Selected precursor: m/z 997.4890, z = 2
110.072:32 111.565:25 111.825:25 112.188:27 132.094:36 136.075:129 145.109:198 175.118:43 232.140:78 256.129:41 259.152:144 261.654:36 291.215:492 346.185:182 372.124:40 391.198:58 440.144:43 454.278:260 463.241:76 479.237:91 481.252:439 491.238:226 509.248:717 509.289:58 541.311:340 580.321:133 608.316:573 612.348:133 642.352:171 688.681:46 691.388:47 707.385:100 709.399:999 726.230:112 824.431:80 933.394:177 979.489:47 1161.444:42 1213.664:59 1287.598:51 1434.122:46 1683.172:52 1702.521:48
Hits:
1. [iTRAQ4plex]-NSYVVGQYDDPASYK[iTRAQ4plex] (99%)
Elemental formula: C84[13C]6H132N20[15N]2O29 | Theoretical neutral mass: 1992.9673 Da | Error: -1.9 ppm | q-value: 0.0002 | Organism: Mus musculus | Observed mass: 1992.963 Da
Peak assignments: 136.08 -> immonium Y, 145.11 -> intact tag, 256.13 -> int PAS, 259.15 -> b1, 291.22 -> y1, 346.19 -> b2, 454.28 -> y2, 481.25 -> a3, 491.24 -> b3-H2O, 509.25 -> b3, 541.31 -> y3, 580.32 -> a4, 608.32 -> b4, 612.35 -> y4, 691.39 -> y5-H2O, 707.39 -> b5, 709.40 -> y5, 824.43 -> y6, 1287.60 -> y10

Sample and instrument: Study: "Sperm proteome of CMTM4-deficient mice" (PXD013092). Source organism: Mus musculus. The sample: material: sperm; itraq mix: Cmtm4 knockout and wild type. Protease: trypsin. Recorded on Q Exactive.